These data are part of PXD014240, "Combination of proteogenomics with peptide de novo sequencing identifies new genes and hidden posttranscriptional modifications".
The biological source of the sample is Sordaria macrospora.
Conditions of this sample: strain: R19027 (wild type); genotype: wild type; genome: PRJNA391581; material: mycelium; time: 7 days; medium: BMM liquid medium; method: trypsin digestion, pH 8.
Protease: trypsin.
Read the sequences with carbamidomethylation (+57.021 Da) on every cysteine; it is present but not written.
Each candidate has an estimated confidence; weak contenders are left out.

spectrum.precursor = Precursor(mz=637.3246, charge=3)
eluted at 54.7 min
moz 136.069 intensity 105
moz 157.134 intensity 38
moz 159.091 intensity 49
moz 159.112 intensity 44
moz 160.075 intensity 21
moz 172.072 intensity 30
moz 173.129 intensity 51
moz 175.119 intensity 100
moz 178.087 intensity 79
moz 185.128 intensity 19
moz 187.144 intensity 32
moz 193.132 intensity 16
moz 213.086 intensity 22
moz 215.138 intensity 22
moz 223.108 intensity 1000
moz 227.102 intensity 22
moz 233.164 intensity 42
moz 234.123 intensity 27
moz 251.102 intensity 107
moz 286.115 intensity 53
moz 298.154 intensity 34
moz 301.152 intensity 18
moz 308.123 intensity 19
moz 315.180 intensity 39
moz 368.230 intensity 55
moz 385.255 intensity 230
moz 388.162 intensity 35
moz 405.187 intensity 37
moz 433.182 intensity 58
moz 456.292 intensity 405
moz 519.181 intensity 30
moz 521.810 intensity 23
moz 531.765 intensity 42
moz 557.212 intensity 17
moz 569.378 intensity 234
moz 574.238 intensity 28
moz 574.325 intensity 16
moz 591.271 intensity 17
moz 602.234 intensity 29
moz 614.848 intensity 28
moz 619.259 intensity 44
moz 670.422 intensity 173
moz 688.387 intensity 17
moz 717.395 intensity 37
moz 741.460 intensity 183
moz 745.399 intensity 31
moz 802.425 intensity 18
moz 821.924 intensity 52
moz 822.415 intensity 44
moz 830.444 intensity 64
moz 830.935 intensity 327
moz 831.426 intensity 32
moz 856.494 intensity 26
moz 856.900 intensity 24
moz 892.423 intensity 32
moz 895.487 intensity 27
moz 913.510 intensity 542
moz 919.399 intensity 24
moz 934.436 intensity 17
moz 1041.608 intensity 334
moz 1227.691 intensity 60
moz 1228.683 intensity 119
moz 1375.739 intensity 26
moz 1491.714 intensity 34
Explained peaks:
175.119,y1 +R
385.255,y3 +PL
193.132,y3^2+
456.292,y4 +A
569.378,y5 +I
670.422,y6 +T
741.460,y7 +A
856.494,y8 +D
913.510,y9 +G
1041.608,y10 +K
1227.691,y11 +W
830.444,y15^2+
251.102,b2 +SY
308.123,b3 +G
368.230,y3-NH3
895.487,y9-H2O
821.924,y15-NH3^2+
519.181,b5-NH3
223.108,a2
157.134,int(IA-CO)
172.072,int(GN)
185.128,int(IA)
187.144,int(TI-CO)
215.138,int(TI)
286.115,int(GNN)
301.152,int(KGD)
315.180,int(WK)
433.182,int(GNNF)
159.091,W immonium
First choice: SYGNNFWKGDATIAPLR
Estimated confidence: 99%
Calculated mass: 1908.9482 Da; Bond coverage: 12 of 16; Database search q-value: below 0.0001; Protein: Fatty acid synthase subunit alpha (SMACR_00841, A0A8S8ZM27); Protein positions: 1035-1051; Organism: Sordaria macrospora; Measured neutral mass: 1908.952 Da; Order not fixed by the main ion series: S1-Y2, N4-F6, P15-L16